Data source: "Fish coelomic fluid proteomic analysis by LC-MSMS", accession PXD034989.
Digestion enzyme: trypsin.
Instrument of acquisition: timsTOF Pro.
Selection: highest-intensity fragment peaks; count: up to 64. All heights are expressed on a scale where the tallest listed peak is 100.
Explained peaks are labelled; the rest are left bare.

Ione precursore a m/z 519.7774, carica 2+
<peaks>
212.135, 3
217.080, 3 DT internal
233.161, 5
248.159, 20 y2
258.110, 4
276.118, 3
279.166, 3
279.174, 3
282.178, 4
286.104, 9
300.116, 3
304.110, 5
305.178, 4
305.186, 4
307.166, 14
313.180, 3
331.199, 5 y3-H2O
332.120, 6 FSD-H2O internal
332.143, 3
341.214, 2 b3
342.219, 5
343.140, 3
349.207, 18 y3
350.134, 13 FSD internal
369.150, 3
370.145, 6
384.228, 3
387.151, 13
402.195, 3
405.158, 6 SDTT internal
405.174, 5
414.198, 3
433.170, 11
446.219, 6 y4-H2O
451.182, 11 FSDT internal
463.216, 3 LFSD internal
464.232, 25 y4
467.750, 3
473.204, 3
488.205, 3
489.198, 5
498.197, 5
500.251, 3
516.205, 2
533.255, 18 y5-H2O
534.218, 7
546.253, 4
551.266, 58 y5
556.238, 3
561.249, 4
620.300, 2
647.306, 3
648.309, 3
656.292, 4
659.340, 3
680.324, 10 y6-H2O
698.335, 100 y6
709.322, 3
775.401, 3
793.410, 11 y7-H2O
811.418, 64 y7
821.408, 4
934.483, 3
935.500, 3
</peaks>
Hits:
- NLLFSDTTK (confidence 0.99)
Calculated mass: 1037.5393 Da
Error: +0.9 ppm
Share of listed intensity explained: 66%
Bond coverage: 6 of 8
Neutral mass: 1037.540 Da
Residues whose order the peaks leave open: N1-L2, T8-K9